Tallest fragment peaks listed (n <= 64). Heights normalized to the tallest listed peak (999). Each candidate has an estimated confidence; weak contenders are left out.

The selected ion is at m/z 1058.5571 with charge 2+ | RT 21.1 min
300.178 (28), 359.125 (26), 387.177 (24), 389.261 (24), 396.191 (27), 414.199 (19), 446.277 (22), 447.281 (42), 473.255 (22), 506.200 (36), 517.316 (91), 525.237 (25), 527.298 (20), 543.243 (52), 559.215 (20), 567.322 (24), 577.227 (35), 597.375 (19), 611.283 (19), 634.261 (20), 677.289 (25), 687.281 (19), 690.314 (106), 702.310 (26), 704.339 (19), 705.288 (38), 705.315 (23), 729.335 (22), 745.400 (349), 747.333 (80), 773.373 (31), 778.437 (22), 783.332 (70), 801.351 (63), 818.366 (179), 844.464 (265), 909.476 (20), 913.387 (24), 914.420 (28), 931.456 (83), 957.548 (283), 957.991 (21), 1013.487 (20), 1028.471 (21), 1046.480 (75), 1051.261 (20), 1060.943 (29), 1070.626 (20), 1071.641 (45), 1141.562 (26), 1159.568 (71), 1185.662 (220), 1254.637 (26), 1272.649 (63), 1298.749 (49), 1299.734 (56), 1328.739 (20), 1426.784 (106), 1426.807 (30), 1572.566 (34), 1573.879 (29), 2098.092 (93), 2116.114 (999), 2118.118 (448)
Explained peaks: 446.277: y4 | 517.316: y5 +A | 745.400: y7 +NN | 844.464: y8 +V | 957.548: y9 +L | 1070.626: y10 +I | 1185.662: y11 +D | 1298.749: y12 +I | 1426.807: y14 +GA | 1573.879: y15 +F | 909.476: y17++ +DE | 414.199: b4 | 543.243: b5 +E | 690.314: b6 +F | 747.333: b7 +G | 818.366: b8 +A | 931.456: b9 +I | 1046.480: b10 +D | 1159.568: b11 +I | 1272.649: b12 +L | 778.437: y15-H2O++ | 957.991: y18-NH3++ | 396.191: b4-H2O | 525.237: b5-H2O | 801.351: b8-NH3 | 914.420: b9-NH3 | 1028.471: b10-H2O | 1141.562: b11-H2O | 1254.637: b12-H2O | 2116.114: parent
Proposed peptide: AINDEFGAIDILVNNAGITR (high, 99%)
Modified residues: none
Monoisotopic mass: 2115.0960 Da
Intensity explained: 69%
Bonds covered: 13 of 19
Order not fixed by the main ion series: A1-N3, G17-R20

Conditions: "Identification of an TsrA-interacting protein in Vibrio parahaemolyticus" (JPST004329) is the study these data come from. Protein cleavage by trypsin.